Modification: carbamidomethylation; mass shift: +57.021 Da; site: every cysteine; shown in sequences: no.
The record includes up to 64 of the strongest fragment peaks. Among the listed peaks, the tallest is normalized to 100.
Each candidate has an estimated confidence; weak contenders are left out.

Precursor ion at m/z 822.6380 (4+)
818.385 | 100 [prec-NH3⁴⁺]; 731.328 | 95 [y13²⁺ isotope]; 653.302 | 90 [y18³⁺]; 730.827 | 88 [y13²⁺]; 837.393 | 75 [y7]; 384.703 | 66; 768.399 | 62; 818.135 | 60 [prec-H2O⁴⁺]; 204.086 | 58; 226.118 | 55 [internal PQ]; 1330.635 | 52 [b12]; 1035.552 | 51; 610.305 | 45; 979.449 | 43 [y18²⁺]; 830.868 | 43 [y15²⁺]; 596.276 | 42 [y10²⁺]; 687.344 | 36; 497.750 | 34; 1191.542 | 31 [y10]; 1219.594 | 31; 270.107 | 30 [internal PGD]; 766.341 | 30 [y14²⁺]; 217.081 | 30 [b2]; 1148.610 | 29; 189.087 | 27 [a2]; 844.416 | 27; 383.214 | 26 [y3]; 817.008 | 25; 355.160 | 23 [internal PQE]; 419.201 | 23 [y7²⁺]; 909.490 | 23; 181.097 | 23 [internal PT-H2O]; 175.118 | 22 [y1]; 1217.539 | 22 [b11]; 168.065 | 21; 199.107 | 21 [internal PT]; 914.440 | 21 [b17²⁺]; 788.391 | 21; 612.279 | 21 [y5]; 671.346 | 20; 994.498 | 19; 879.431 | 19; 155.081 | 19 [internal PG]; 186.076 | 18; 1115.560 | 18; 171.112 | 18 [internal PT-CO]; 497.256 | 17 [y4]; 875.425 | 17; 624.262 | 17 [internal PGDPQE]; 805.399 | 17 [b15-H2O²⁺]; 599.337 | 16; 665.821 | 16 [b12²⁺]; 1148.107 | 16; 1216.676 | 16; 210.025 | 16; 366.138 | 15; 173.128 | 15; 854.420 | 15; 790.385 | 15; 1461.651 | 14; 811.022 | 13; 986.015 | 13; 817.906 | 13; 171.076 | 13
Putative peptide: SEEEGSLKLEDLPTVEAPGDPQEPQN[Deamidated]NAHR [favoured] / SEEEGSLKLEDLPTVEAPGDPQEPQNN[Deamidated]AHR [outside chance]

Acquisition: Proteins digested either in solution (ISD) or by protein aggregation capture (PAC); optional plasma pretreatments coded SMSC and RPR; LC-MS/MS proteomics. Peptides were generated by digestion with trypsin. Dissociation method: HCD.